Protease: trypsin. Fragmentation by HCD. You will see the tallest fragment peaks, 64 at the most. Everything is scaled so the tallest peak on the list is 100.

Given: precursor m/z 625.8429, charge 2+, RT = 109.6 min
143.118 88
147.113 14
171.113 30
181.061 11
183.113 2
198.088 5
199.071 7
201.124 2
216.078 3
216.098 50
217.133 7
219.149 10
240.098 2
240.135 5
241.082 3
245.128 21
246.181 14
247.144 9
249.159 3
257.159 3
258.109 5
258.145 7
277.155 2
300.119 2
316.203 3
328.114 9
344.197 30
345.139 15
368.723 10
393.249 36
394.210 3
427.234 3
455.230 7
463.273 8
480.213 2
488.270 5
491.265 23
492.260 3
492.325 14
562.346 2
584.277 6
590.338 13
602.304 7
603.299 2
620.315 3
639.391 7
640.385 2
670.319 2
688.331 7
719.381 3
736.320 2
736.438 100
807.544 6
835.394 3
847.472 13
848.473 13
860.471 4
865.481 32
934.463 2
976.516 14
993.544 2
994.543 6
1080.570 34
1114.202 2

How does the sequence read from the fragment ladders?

The precursor m/z of 625.8429 at charge 2+ translates to a neutral mass of 1249.671 Da.

y-ion ladder, read starting at the C-terminus, from H2O plus a proton (19.018):
y1 147.113: +128.095 = K
y2 246.181: +99.068 = V
y3 393.249: +147.068 = F
y5 639.391: +246.142 = maybe F + V; order not shown
y6 736.438: +97.047 = P
y7 865.481: +129.043 = E
y8 993.544: +128.063 = Q
y9 1080.570: +87.026 = S
Between the last y ion and the whole peptide (MH+): 170.11 = maybe A + V, or G + L/I; order not shown

b ladder (N-terminus first), start = proton (1.007):
b2 171.113: +170.106 = maybe A + V, or G + L/I; order not shown
b3 258.145: +87.032 = S

Result: (170.106 Da)SQEP(246.142 Da)FVK, incomplete where a mass is shown.

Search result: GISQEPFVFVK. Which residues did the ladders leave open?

170.106: GI, 170.106 by calculation
246.142: FV, 246.137 by calculation
The peptide's calculated mass is 1249.671 Da.

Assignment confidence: 0.99
Ion assignments:
143.12 → a_2
147.11 → y_1
171.11 → b_2
183.11 → IS-H2O internal
198.09 → SQ-H2O internal
201.12 → IS internal
216.10 → SQ internal
217.13 → PF-CO internal
219.15 → FV-CO internal
240.10 → QE-H2O internal
240.14 → b_3-H2O
245.13 → PF internal
246.18 → y_2
247.14 → FV internal
258.11 → QE internal
258.15 → b_3
344.20 → PFV internal
345.14 → SQE internal
368.72 → y_6(2+)
393.25 → y_3
394.21 → FVF internal
488.27 → y_8-H2O(2+)
491.27 → PFVF internal
590.34 → PFVFV internal
639.39 → y_5
736.44 → y_6
847.47 → y_7-H2O
848.47 → y_7-H2O 13C
865.48 → y_7
976.52 → y_8-NH3
993.54 → y_8
1080.57 → y_9